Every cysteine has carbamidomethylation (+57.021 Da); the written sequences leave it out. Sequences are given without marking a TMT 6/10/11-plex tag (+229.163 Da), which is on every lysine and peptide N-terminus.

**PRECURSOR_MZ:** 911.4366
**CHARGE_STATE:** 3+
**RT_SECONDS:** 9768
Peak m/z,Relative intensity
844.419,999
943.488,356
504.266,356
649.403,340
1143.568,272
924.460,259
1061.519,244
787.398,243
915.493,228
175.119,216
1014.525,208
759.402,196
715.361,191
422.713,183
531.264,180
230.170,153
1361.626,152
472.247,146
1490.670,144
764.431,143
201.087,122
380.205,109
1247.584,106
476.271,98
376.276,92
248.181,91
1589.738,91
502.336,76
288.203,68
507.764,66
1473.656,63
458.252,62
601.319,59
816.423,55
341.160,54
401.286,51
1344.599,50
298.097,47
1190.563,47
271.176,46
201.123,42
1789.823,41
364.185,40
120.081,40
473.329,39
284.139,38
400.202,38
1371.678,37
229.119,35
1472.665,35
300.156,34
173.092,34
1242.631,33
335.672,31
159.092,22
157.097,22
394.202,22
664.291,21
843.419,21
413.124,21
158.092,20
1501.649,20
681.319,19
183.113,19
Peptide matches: {"Q[-17.0265]YPWGVAEVENGEHCDFTILR": "75%"}
Labelled peaks: 120.08 Imm-F | 157.10 internal GV | 158.09 y1-NH3 | 159.09 Imm-W | 173.09 internal AE-CO | 175.12 y1 | 201.09 internal AE | 201.12 internal EV-CO | 229.12 internal EV | 230.17 tag ion | 271.18 y2-NH3 | 284.14 internal PW | 288.20 y2 | 298.10 internal HC | 300.16 internal VAE | 341.16 internal PWG | 401.29 y3 | 413.12 internal HCD | 476.27 a2 | 502.34 y4 | 504.27 b2 | 531.26 y8++ | 601.32 b3 | 649.40 y5 | 681.32 y11++ | 759.40 a4 | 764.43 y6 | 787.40 b4 | 816.42 a5 | 844.42 b5 | 915.49 a6 | 924.46 y7 | 943.49 b6 | 1014.53 b7 | 1061.52 y8 | 1143.57 b8 | 1190.56 y9 | 1242.63 b9 | 1247.58 y10 | 1344.60 y11-NH3 | 1361.63 y11 | 1371.68 b10 | 1472.67 y12-H2O | 1473.66 y12-NH3 | 1490.67 y12 | 1589.74 y13 | 1789.82 y15

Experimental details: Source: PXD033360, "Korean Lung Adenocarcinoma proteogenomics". The sample was prepared from Homo sapiens. Conditions of this sample: material: lung tissue; clinical group: never-smoker lung adenocarcinoma without EGFR or ALK alteration; extract: tryptic peptides, high-pH reversed-phase fraction, global proteome; fraction: 15. Proteolysis: trypsin. Acquisition details: instrument Q Exactive, fragmentation HCD.